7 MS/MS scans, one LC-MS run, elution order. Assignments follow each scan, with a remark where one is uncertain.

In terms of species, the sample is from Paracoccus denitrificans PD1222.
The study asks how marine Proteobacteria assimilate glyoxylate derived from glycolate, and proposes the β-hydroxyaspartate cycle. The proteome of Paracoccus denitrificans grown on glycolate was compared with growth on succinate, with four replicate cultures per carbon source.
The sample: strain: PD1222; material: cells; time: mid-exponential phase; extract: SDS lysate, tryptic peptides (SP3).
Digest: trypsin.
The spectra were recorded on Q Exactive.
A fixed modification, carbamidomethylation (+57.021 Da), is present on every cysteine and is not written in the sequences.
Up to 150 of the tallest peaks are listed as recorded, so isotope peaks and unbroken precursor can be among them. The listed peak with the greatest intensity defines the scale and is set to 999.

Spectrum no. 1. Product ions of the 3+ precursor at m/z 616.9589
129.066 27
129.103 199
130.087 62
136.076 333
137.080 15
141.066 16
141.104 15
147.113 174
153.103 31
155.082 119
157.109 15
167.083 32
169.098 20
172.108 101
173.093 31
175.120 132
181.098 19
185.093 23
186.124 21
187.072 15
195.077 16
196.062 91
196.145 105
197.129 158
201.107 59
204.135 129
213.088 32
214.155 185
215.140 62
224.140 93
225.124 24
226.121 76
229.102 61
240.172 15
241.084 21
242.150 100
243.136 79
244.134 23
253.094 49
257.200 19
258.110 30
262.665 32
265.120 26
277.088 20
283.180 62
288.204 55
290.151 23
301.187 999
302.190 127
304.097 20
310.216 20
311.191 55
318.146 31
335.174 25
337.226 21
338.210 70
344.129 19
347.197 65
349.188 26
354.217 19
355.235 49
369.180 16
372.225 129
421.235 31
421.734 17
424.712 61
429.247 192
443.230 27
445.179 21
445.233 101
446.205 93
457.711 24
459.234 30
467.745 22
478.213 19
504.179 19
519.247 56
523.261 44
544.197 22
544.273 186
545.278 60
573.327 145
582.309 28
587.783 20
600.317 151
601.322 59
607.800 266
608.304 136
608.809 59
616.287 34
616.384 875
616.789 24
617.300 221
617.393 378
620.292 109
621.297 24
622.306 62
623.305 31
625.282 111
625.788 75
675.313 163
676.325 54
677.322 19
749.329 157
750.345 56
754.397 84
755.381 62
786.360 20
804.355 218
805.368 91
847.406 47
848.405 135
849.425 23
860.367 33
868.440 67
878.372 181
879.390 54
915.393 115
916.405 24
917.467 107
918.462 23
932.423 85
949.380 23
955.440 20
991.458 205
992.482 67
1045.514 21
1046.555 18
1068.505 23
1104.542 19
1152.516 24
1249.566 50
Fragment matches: 147.113 = y1, 204.135 = y2, 301.187 = y3, 429.247 = y5, 544.273 = y6, 675.313 = y7, 804.355 = y8, 932.423 = y9, 1152.516 = y11, 1249.566 = y12, 625.282 = y12^2, 257.200 = b2, 129.103 = b2^2, 372.225 = b3, 600.317 = b5, 349.188 = b6^2, 754.397 = b7, 917.467 = b8, 459.234 = b8^2, 1045.514 = b9, 523.261 = b9^2, 587.783 = b10^2, 130.087 = y1-17, 186.124 = y2-18, 283.180 = y3-18, 786.360 = y8-18, 915.393 = y9-17, 457.711 = y9-18^2, 240.172 = b2-17, 354.217 = b3-18, 582.309 = b5-18, 129.066 = int GA, 141.104 = int AP-28, 155.082 = int PG, 169.098 = int AP, 185.093 = int DP-28, 201.107 = int PM-28, 213.088 = int DP, 226.121 = int GAP, 229.102 = int PM, 258.110 = int QE, 304.097 = int MDG, 318.146 = int PGY, 344.129 = int DPM, 446.205 = int PGYQ, 504.179 = int QEMD, 136.076 = imm Y, 137.080 = imm Y M+1, 302.190 = y3 M+1, 545.278 = y6 M+1, 601.322 = b5 M+1, 625.788 = y12^2 M+1, 916.405 = y9-17 M+1, 918.462 = b8 M+1
Matches:
* KKDPMPGYQEMDGAPGK | high
Calculated mass: 1847.8546 Da | Precursor mass error: +0.1 ppm | Backbone bonds with an ion: 13 of 16 | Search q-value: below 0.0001 | Source protein: Ferredoxin (Pden_1826, A1B329) | Organism: Paracoccus denitrificans | Measured neutral mass: 1847.855 Da

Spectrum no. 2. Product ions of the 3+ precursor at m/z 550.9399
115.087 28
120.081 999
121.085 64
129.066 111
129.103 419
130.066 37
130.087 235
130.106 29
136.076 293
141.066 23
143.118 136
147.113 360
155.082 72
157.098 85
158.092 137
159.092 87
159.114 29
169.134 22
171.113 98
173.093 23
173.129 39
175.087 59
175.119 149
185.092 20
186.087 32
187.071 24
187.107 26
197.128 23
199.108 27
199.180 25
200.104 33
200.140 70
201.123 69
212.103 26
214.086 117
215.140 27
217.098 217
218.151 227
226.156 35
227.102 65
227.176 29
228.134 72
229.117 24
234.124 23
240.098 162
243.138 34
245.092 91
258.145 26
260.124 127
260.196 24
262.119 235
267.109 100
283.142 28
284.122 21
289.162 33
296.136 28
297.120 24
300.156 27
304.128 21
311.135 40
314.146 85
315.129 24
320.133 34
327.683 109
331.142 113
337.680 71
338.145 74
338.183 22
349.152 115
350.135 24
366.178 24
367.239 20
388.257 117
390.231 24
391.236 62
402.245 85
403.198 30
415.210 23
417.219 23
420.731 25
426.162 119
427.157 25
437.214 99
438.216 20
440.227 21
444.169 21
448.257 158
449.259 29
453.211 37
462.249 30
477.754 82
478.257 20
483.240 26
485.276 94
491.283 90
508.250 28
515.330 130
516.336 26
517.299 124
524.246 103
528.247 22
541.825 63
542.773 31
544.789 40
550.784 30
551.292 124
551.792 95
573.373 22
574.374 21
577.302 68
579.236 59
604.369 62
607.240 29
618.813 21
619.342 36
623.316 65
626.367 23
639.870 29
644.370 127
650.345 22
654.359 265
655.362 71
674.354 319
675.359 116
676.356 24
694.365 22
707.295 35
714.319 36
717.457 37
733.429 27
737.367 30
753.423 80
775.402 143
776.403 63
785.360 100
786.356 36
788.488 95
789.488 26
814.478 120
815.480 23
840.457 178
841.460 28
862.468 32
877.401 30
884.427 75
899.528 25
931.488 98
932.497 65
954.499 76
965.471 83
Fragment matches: 147.113 = y1, 391.236 = y3, 448.257 = y4, 577.302 = y5, 674.354 = y6, 337.680 = y6^2, 775.402 = y7, 931.488 = y9, 607.240 = b5, 129.103 = y1-18, 130.087 = y1-17, 240.098 = b2-18, 311.135 = b3-18, 426.162 = b4-18, 258.145 = int GVT, 315.129 = int QAD, 350.135 = int ADY, 528.247 = int PEGPF, 120.081 = imm F, 136.076 = imm Y, 121.085 = imm F M+1, 130.106 = y1-18 M+1, 338.183 = y6^2 M+1, 449.259 = y4 M+1, 675.359 = y6 M+1, 776.403 = y7 M+1, 932.497 = y9 M+1
Matches:
* EQADYIGVTPEGPFK | high
Calculated mass: 1649.7937 Da | Precursor mass error: +2.5 ppm | Backbone bonds with an ion: 8 of 14 | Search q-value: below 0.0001 | Source protein: Adenosylhomocysteinase (ahcY, A1B5H5) | Organism: Paracoccus denitrificans | Measured neutral mass: 1649.798 Da

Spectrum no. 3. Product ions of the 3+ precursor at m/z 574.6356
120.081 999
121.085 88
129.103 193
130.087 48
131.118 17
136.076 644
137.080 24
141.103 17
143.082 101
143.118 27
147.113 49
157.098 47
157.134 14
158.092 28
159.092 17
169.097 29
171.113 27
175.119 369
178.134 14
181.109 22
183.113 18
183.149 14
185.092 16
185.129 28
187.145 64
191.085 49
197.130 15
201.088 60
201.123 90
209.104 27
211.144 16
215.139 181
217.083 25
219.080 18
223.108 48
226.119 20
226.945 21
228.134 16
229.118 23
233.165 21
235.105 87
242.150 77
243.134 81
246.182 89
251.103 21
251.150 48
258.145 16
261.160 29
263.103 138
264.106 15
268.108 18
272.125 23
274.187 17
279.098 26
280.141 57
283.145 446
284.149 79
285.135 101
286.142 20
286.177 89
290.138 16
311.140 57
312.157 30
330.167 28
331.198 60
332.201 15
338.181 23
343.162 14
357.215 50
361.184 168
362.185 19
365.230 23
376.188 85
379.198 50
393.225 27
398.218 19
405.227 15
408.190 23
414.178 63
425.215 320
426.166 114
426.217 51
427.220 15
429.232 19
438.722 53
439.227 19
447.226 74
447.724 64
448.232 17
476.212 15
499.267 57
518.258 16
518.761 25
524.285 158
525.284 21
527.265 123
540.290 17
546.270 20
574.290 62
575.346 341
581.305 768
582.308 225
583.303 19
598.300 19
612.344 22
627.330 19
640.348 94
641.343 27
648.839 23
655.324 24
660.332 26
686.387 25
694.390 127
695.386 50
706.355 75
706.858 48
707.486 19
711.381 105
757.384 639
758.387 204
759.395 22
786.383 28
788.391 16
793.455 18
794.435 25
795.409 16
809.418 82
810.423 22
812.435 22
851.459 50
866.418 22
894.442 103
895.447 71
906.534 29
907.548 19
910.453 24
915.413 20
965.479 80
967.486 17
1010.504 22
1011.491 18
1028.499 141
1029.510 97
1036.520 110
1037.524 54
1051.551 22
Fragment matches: 175.119 = y1, 338.181 = y2, 425.215 = y3, 524.285 = y4, 581.305 = y5, 694.390 = y6, 809.418 = y7, 910.453 = y8, 243.134 = b2, 527.265 = b4, 640.348 = b5, 711.381 = b6, 812.435 = b7, 1028.499 = b9, 158.092 = y1-17, 408.190 = y3-17, 447.226 = y8-17^2, 1010.504 = b9-18, 215.139 = a2, 499.267 = a4, 129.103 = int GV-28, 143.118 = int LG-28, 157.098 = int GV, 157.134 = int LA-28, 171.113 = int LG, 185.129 = int LA, 201.123 = int DL-28, 217.083 = int TD, 223.108 = int SY-28, 229.118 = int DL, 251.103 = int SY, 251.150 = int HL, 285.135 = int FH, 286.142 = int DLG, 286.177 = int LAT, 312.157 = int TDL-18, 330.167 = int TDL, 357.215 = int LGVS, 398.218 = int FHL, 414.178 = int EFH, 120.081 = imm F, 136.076 = imm Y, 121.085 = imm F M+1, 137.080 = imm Y M+1, 426.217 = y3 M+1, 427.220 = y3 M+2, 447.724 = y8-17^2 M+1, 525.284 = y4 M+1, 582.308 = y5 M+1, 810.423 = y7 M+1, 1029.510 = b9 M+1
Matches:
* IEFHLATTDLGVSYR | high
Calculated mass: 1720.8784 Da | Precursor mass error: +3.8 ppm | Backbone bonds with an ion: 12 of 14 | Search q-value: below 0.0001 | Source protein: Glyoxalase/bleomycin resistance protein/dioxygenase (Pden_0191, A1AYG3) | Organism: Paracoccus denitrificans | Measured neutral mass: 1720.885 Da
Probable second peptide in the scan: FYDFLAAHPAIDADR (3+, m/z 574.61): 311.140 = b2, 361.184 = y3, 426.166 = b3, 476.212 = y4, 660.332 = y6, 757.384 = y7, 894.442 = y8, 965.479 = y9, 1036.520 = y10

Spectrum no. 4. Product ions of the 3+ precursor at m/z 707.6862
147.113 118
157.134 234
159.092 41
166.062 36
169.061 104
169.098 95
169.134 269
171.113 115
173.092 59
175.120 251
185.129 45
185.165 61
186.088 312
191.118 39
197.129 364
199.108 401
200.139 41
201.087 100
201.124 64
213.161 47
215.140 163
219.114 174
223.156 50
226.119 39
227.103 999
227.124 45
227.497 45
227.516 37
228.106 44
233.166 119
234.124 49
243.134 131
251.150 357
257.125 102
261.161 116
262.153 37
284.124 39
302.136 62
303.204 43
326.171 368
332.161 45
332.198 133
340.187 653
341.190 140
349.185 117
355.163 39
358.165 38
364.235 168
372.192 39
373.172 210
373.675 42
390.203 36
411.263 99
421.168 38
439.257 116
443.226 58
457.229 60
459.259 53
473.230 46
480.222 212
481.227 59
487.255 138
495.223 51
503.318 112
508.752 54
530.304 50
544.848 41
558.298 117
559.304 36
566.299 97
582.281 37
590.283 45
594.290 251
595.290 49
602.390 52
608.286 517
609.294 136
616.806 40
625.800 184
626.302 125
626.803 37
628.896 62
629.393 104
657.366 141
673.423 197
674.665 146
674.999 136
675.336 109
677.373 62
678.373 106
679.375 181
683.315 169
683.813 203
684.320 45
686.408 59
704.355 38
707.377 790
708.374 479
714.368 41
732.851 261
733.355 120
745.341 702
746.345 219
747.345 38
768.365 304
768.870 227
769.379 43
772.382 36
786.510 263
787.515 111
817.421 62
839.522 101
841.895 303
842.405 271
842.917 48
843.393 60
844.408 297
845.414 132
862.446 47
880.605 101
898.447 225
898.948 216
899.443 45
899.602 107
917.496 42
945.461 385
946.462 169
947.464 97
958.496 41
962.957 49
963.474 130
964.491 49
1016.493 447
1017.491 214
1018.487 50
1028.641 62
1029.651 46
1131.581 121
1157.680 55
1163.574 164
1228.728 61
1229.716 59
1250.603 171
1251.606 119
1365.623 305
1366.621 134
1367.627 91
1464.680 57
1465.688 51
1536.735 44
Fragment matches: 175.120 = y1, 262.153 = y2, 349.185 = y3, 480.222 = y4, 608.286 = y5, 745.341 = y6, 373.172 = y6^2, 844.408 = y7, 945.461 = y8, 473.230 = y8^2, 1016.493 = y9, 508.752 = y9^2, 1163.574 = y10, 582.281 = y10^2, 1250.603 = y11, 625.800 = y11^2, 1365.623 = y12, 683.315 = y12^2, 1464.680 = y13, 732.851 = y13^2, 768.365 = y14^2, 841.895 = y15^2, 898.447 = y16^2, 962.957 = y17^2, 674.665 = y18^3, 197.129 = b2, 326.171 = b3, 439.257 = b4, 657.366 = b6, 958.496 = b9, 332.161 = y3-17, 590.283 = y5-18, 616.806 = y11-18^2, 169.134 = a2, 411.263 = a4, 171.113 = int AV, 173.092 = int AT, 191.118 = int FA-28, 199.108 = int PE-28, 201.124 = int TV, 215.140 = int EL-28, 219.114 = int FA, 227.103 = int PE, 233.166 = int LF-28, 243.134 = int EL, 261.161 = int LF, 284.124 = int VDS-18, 302.136 = int VDS, 332.198 = int LFA, 340.187 = int PEL, 372.192 = int ELF-18, 390.203 = int ELF, 487.255 = int PELF, 341.190 = int PEL M+1, 373.675 = y6^2 M+1, 481.227 = y4 M+1, 609.294 = y5 M+1, 626.302 = y11^2 M+1, 626.803 = y11^2 M+2, 674.999 = y18^3 M+1, 675.336 = y18^3 M+2, 683.813 = y12^2 M+1, 684.320 = y12^2 M+2, 733.355 = y13^2 M+1, 746.345 = y6 M+1, 747.345 = y6 M+2, 768.870 = y14^2 M+1, 845.414 = y7 M+1, 898.948 = y16^2 M+1, 899.443 = y16^2 M+2, 946.462 = y8 M+1, 947.464 = y8 M+2, 1017.491 = y9 M+1, 1018.487 = y9 M+2, 1251.606 = y11 M+1, 1366.621 = y12 M+1, 1367.627 = y12 M+2, 1465.688 = y13 M+1
Matches:
* VPELFAVDSFATVHQMSSR | high
Calculated mass: 2120.0361 Da | Precursor mass error: +0.3 ppm | Backbone bonds with an ion: 18 of 18 | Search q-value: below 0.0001 | Source protein: Aminodeoxychorismate synthase, subunit I (Pden_4435, A1BAF5) | Organism: Paracoccus denitrificans | Measured neutral mass: 2120.037 Da

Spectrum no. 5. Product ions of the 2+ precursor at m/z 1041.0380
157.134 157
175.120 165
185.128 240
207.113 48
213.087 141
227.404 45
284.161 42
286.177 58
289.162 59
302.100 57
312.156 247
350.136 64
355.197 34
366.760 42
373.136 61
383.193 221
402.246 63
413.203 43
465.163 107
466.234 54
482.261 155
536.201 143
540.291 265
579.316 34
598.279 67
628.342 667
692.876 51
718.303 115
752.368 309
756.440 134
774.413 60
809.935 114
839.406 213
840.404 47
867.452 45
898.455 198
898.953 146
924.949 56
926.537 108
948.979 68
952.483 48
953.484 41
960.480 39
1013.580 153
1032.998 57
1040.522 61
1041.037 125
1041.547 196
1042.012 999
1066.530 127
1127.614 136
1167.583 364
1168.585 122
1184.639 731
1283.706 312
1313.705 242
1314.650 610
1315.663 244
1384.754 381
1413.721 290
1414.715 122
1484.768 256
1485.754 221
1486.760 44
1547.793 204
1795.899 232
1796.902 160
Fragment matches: 175.120 = y1, 540.291 = y4, 752.368 = y6, 839.406 = y7, 952.483 = y8, 1066.530 = y9, 1167.583 = y10, 1314.650 = y11, 1413.721 = y12, 1484.768 = y13, 1795.899 = y16, 898.455 = y16^2, 948.979 = y17^2, 185.128 = b2, 286.177 = b3, 579.316 = b6-18, 157.134 = a2, 1041.037 = p^2, 213.087 = int PD, 312.156 = int PDV, 383.193 = int PDVA, 413.203 = int TPDV, 482.261 = int PDVAV, 840.404 = y7 M+1, 898.953 = y16^2 M+1, 953.484 = y8 M+1, 1041.547 = p^2 M+1, 1168.585 = y10 M+1, 1315.663 = y11 M+1, 1414.715 = y12 M+1, 1796.902 = y16 M+1
Matches:
* ALTPDVAVFTNLSPDHLDR | high
Calculated mass: 2080.0589 Da | Precursor mass error: +1.2 ppm | Backbone bonds with an ion: 12 of 18 | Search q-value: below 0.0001 | Source protein: UDP-N-acetylmuramoylalanine--D-glutamate ligase (murD, A1AZK7) | Organism: Paracoccus denitrificans | Measured neutral mass: 2080.061 Da

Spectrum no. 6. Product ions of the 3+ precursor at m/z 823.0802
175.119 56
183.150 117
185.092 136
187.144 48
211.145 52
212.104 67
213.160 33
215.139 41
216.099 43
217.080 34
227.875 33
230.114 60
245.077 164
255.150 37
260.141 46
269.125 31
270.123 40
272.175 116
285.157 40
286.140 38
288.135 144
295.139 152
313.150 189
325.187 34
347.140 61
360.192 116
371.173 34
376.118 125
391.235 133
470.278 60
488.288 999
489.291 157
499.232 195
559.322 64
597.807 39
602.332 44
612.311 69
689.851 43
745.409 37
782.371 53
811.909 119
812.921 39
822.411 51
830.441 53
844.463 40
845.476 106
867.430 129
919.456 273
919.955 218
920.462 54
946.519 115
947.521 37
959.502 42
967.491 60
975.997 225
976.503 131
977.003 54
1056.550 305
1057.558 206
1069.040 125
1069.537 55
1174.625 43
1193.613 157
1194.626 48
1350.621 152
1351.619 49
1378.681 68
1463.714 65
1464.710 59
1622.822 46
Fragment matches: 391.235 = y3, 488.288 = y4, 559.322 = y5, 745.409 = y6, 844.463 = y7, 959.502 = y8, 1056.550 = y9, 1193.613 = y10, 1378.681 = y12, 689.851 = y12^2, 1622.822 = y14, 811.909 = y14^2, 919.456 = y16^2, 975.997 = y17^2, 1069.040 = y18^2, 230.114 = b3, 470.278 = y4-18, 867.430 = y15-17^2, 967.491 = y17-17^2, 212.104 = b3-18, 313.150 = b4-18, 499.232 = b5-18, 612.311 = b6-18, 216.099 = int SQ, 260.141 = int TW-28, 270.123 = int TW-18, 288.135 = int TW, 347.140 = int SQM, 489.291 = y4 M+1, 919.955 = y16^2 M+1, 920.462 = y16^2 M+2, 976.503 = y17^2 M+1, 977.003 = y17^2 M+2, 1057.558 = y9 M+1, 1069.537 = y18^2 M+1, 1194.626 = y10 M+1
Matches:
* AGTTWLSQMLGQHPDVWAPPFK | high
Calculated mass: 2466.2154 Da | Precursor mass error: +1.4 ppm | Backbone bonds with an ion: 14 of 21 | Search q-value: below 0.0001 | Source protein: Sulfotransferase (Pden_2009, A1B3K7) | Organism: Paracoccus denitrificans | Measured neutral mass: 2466.219 Da

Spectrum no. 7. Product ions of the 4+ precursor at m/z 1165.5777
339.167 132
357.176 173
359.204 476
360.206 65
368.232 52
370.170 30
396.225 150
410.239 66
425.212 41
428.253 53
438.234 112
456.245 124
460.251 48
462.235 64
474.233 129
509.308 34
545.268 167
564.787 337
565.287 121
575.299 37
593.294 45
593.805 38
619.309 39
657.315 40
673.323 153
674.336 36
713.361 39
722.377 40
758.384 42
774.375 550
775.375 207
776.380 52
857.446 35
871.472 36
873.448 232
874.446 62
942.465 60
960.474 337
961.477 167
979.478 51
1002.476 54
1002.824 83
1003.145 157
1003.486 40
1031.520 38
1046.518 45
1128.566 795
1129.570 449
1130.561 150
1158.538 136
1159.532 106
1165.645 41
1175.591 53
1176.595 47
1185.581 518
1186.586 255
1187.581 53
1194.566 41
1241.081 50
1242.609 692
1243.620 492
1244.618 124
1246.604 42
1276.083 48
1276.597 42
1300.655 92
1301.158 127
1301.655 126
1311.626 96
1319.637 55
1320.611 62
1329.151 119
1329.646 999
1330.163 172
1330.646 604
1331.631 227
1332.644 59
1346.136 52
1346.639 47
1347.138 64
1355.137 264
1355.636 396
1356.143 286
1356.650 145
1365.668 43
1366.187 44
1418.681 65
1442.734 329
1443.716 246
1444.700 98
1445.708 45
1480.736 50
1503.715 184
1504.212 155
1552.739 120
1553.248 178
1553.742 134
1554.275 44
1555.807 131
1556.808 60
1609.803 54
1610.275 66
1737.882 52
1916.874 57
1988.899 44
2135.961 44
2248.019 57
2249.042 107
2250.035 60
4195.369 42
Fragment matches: 873.448 = y7, 960.474 = y8, 942.465 = y8-18, 1185.581 = y10-17, 593.294 = y10-17^2, 874.446 = y7 M+1, 961.477 = y8 M+1, 1186.586 = y10-17 M+1, 1187.581 = y10-17 M+2
Matches:
* FTDEEIDEIDLEAPNLIPNCVATILYQSRPELSRMEPANR | low
Measured neutral mass: 4658.282 Da